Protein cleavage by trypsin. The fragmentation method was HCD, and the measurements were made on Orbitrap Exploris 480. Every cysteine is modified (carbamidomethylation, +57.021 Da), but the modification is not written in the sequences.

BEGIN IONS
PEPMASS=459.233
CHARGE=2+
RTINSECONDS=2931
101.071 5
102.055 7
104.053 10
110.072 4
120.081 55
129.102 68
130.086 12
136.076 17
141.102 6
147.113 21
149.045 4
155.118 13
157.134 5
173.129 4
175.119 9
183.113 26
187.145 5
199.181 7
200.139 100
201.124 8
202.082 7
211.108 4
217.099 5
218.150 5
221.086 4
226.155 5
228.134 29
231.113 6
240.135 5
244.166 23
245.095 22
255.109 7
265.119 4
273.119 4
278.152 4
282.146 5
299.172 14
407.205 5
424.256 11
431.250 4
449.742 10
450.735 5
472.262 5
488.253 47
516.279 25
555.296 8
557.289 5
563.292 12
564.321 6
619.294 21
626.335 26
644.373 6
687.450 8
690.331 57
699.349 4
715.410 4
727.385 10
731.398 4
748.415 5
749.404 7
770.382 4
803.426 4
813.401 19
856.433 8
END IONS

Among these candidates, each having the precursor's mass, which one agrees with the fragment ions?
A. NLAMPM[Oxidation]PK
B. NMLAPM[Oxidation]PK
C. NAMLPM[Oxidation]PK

Pick A, NLAMPM[Oxidation]PK. Looking at matched b and y ions, we get 7 for A, 4 for B and 4 for C.

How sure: good
Annotated peaks:
immonium M: 104.053
y1-H2O+: 129.102
y1-NH3+: 130.086
y1+: 147.113
a2+: 200.139
b2-NH3+: 211.108
int. PM[Oxidation]-CO: 217.099
y2-H2O+: 226.155
b2+: 228.134
y2+: 244.166
int. PM[Oxidation]: 245.095
b3-NH3+: 282.146
b3+: 299.172
y4-CH4SO+: 424.256
y4+: 488.253
y5-CH4SO+: 555.296
y5+: 619.294
y6-CH4SO+: 626.335
y6+: 690.331